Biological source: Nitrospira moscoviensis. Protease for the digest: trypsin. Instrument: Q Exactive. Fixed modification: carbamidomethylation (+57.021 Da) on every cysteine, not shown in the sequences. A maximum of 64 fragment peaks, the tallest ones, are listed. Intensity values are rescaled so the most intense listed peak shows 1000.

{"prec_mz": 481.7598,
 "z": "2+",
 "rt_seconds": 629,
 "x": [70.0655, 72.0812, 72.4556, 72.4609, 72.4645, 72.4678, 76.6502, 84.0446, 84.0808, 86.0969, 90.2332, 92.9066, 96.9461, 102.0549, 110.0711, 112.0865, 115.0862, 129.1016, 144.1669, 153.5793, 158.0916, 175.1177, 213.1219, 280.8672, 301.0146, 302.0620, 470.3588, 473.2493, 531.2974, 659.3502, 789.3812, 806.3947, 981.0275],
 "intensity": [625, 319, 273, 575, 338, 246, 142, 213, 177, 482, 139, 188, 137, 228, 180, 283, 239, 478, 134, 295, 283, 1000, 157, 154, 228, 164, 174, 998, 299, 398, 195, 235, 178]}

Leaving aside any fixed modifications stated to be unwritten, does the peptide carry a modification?
Negative.

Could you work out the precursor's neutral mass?
With 1.00728 as the proton mass, (m/z − 1.00728) × 2 = 961.505 Da.

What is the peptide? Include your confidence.
RFQVQER
Reliability: good, 90%

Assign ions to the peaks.
imm(V) at 72.08, imm(E-H2O) at 84.04, imm(E) at 102.05, imm(R-NH3) at 112.09, y1-NH3 at 158.09, y1 at 175.12, prec-NH3 2+ at 473.25, b4 at 531.30, b5 at 659.35, y6-NH3 at 789.38

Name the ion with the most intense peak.
The ion at m/z 175.1177 is y1, corresponding to the last residue (R), charge 1+.

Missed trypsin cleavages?
Yes; the enzyme missed 1, after R1.

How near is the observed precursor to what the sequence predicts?
That is an error of -4.5 ppm, since the calculated m/z is 481.7620.

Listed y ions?
y1.